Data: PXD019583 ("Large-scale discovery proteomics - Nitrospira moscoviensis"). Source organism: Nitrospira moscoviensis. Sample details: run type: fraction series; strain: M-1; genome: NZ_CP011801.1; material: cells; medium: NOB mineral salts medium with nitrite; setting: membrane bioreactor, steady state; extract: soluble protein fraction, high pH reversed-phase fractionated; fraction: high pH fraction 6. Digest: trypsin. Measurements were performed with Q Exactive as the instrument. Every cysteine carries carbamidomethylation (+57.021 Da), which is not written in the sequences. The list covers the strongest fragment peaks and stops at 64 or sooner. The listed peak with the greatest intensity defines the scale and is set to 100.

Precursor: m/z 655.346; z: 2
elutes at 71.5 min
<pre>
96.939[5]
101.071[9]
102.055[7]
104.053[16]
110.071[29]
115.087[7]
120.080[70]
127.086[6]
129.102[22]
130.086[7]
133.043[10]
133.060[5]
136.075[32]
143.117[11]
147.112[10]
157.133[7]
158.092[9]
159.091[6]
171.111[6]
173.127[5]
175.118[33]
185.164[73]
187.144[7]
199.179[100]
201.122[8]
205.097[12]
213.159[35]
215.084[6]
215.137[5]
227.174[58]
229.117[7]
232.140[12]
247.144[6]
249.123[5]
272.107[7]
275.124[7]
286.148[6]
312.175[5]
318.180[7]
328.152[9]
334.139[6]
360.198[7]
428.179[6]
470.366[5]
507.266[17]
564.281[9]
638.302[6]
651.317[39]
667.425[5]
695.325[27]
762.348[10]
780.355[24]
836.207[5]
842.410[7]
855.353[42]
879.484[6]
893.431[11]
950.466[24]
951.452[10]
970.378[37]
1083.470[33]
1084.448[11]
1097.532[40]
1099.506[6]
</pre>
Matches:
* IVFGLESFNQR, firm
Molecular formula: C60H92N16O17; Calculated mass: 1308.6826 Da; Intensity explained: 37%; Cleavages seen: 7 of 10; Protein: Uncharacterized protein (NITMOv2_3622, A0A0K2GGQ1); Position in protein: 421-431; Organism: Nitrospira moscoviensis
Assigned peaks:
* 101.071 = Q immonium
* 102.055 = E immonium
* 120.080 = F immonium
* 158.092 = y1-NH3
* 175.118 = y1
* 185.164 = a2
* 213.159 = b2
* 286.148 = y2-NH3
* 318.180 = internal FGL
* 564.281 = y4
* 651.317 = y5
* 762.348 = y6-H2O
* 780.355 = y6
* 893.431 = y7
* 950.466 = y8
* 1097.532 = y9
Likely also present: LLLDCGMFQGR [z=2] - b2 227.174, y2 232.140, y3 360.198, y4 507.266, y5 638.302, y6 695.325, y7 855.353, y8 970.378, y9 1083.470